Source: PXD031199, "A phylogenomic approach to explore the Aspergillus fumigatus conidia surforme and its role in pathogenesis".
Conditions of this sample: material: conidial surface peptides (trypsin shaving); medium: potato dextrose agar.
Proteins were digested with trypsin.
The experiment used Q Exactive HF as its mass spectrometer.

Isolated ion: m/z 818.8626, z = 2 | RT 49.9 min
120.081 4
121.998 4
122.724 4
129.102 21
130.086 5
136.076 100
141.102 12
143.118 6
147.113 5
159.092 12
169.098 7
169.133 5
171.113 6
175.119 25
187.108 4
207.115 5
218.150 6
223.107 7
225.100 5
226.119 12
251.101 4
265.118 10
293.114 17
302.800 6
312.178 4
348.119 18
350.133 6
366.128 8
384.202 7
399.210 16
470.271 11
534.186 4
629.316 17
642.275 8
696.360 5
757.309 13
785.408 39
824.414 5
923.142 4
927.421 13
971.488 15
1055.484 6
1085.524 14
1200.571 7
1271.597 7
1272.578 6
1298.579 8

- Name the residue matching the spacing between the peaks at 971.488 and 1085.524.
  Gap of 114.036 observed, consistent with residue mass 114.043 for asparagine (N).

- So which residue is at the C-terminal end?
  R (arginine).

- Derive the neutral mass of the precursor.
  By the relation M = (m/z − 1.00728) × 2, M is 1635.711 Da.

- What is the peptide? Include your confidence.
  DSYADNWGVMVSHR, 0.99

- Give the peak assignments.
  immonium Y: 136.08
immonium W: 159.09
internal-VS-H2O: 169.10
y1: 175.12
internal-VS: 187.11
internal-SY-CO: 223.11
internal-SH: 225.10
internal-SY: 251.10
y2: 312.18
b3-H2O: 348.12
internal-YAD: 350.13
b3: 366.13
y7-H2O++: 384.20
y3: 399.21
b5-H2O: 534.19
y5: 629.32
y7: 785.41
y8: 971.49
y9: 1085.52
y11: 1271.60

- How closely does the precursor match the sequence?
  Computed m/z 818.8623, giving +0.4 ppm error.